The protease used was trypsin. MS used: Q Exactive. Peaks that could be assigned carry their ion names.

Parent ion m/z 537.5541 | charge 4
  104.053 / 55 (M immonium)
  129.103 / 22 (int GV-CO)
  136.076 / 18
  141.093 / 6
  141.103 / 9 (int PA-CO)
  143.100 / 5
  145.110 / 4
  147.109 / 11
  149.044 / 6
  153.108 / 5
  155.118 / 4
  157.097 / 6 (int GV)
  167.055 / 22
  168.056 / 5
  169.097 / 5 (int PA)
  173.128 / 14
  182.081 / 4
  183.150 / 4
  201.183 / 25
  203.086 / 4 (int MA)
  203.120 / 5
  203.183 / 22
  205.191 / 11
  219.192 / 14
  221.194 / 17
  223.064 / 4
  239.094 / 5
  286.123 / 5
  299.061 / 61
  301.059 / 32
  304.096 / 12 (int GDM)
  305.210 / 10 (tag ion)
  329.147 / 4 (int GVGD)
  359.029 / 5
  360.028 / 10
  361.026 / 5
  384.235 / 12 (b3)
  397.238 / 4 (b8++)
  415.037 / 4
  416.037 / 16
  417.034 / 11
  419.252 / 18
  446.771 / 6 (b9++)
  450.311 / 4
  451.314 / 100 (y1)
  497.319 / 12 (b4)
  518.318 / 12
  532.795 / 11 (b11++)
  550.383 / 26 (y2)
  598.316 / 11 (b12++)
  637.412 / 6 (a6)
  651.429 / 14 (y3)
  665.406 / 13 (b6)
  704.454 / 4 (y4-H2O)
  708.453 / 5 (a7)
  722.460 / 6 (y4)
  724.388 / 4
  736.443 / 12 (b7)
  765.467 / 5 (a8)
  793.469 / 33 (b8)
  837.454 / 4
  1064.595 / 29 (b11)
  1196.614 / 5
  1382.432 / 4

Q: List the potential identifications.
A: LNRLPAAGVGDMVMATVK[iTRAQ8plex]
Est. probability: 99%
Other contenders: n/a

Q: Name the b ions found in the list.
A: b3, b4, b6, b7, b8, b9, b11 and b12.

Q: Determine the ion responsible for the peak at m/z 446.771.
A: The signal at m/z 446.771 is annotated b9++: the first 9 residues (LNRLPAAGV), charge 2+.